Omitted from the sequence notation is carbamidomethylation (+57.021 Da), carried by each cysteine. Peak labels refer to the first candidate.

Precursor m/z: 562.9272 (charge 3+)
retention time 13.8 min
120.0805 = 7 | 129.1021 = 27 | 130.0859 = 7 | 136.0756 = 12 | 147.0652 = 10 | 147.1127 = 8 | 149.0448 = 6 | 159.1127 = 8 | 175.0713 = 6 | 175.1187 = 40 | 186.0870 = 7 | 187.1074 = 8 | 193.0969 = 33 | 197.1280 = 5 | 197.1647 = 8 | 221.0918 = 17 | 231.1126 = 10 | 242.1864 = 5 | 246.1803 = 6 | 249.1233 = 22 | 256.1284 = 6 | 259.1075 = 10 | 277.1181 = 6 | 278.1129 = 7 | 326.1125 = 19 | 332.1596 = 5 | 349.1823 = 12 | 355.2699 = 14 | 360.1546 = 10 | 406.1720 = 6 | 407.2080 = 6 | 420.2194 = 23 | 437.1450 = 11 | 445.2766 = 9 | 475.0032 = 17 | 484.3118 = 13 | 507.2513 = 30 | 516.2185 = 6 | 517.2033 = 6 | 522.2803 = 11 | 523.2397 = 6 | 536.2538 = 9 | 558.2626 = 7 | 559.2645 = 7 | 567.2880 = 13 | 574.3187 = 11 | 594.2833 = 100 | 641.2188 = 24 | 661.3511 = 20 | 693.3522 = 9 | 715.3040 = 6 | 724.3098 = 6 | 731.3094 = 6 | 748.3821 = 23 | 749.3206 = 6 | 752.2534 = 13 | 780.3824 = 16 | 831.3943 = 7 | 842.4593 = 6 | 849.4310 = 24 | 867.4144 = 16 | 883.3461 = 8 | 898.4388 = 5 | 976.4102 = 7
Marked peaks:
ion	m/z
y1 +R	175.1187
y3 +SS	349.1823
y4 +A	420.2194
y5 +S	507.2513
y6 +S	594.2833
y7 +V	693.3522
y8 +S	780.3824
y9 +S	867.4144
b2 +GY	221.0918
b3 +G	278.1129
b4 +Q	406.1720
b9	749.3206
y3-NH3	332.1596
b6-H2O	516.2185
b6-NH3	517.2033
b9-H2O	731.3094
b12-H2O	976.4102
a2	193.0969
int. SV-CO	159.1127
int. SS	175.0713
int. GQ	186.0870
int. SV	187.1074
imm Y	136.0756
Possible identities:
#1 GYGQGAGSAASSVSSASSR | very high
PTMs: none
Elemental formula: C66H107N23O29
Monoisotopic mass: 1685.7605 Da
Error: -0.4 ppm
Explained intensity: 47%
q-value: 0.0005
Neutral mass: 1685.760 Da
Order not fixed by the main ion series: G1-Y2, G5-A9

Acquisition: Sample conditions: material: biological traces on historical clothing; extract: SDS-PAGE single band, trypsin digest. Digestion of the proteins employed trypsin. Spectrometer: Orbitrap Astral.